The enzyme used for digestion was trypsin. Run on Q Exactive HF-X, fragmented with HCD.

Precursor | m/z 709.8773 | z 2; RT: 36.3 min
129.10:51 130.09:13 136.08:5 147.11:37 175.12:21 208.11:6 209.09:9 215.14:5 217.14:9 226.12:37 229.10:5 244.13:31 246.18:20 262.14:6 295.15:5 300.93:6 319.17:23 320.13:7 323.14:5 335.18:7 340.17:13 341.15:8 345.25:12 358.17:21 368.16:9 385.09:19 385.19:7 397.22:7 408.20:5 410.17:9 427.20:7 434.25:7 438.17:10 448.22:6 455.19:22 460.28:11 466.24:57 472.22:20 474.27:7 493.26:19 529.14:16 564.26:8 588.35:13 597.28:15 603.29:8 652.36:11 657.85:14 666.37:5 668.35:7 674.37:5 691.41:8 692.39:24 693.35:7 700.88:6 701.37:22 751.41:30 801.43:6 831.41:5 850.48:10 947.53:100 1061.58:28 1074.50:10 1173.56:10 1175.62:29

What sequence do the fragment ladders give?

With a charge of 2+, the precursor at m/z 709.8773 amounts to 1417.740 Da as a neutral molecule.

y ions, from the C-terminus, starting at water plus a proton (19.018):
y1 147.11: +128.09 = K
y2 246.18: +99.07 = V
y3 345.25: +99.07 = V
y4 460.28: +115.03 = D
y5 588.35: +128.07 = Q
y6 751.41: +163.06 = Y
y7 850.48: +99.07 = V
y8 947.53: +97.05 = P
y9 1061.58: +114.05 = N
y10 1175.62: +114.04 = N
Between the last y ion and the whole peptide (MH+): 243.13 = a mass that would fit D + K, or R + S

b ladder (N-terminus first), start = proton (1.007):
b2 244.13: +243.12 = a mass that would fit D + K, or R + S
b3 358.17: +114.04 = N
b4 472.22: +114.05 = N
b6 668.35: +196.13 = a mass that would fit P + V
b7 831.41: +163.06 = Y
b9 1074.50: +243.09 = a mass that would fit D + Q, or E + N, or G + W
Final b -> MH+ less water: 326.24 = a gap (residues unknown)

From these steps alone: [gap 243.12]NNPVYQDVVK.

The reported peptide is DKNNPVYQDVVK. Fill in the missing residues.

243.12 = DK (calculated 243.122)
Its calculated mass is 1417.720 Da, and the precursor gives 1417.740.

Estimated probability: 0.99
Fragment ions:
- 947.53: y8
- 129.10: y1-H2O
- 147.11: y1
- 226.12: b2-H2O
- 244.13: b2
- 751.41: y6
- 1175.62: y10
- 1061.58: y9
- 701.37: p-NH3^2
- 455.19: b4-NH3
- 358.17: b3
- 472.22: b4
- 246.18: y2
- 588.35: y5
- 130.09: y1-NH3
- 340.17: b3-H2O
- 345.25: y3
- 460.28: y4
- 652.36: y11^2
- 850.48: y7
- 1074.50: b9
- 341.15: b3-NH3
- 603.29: internal-PVYQD
- 668.35: b6
- 474.27: y8^2
- 700.88: p-H2O^2
- 136.08: immonium Y
- 229.10: internal-NN
- 831.41: b7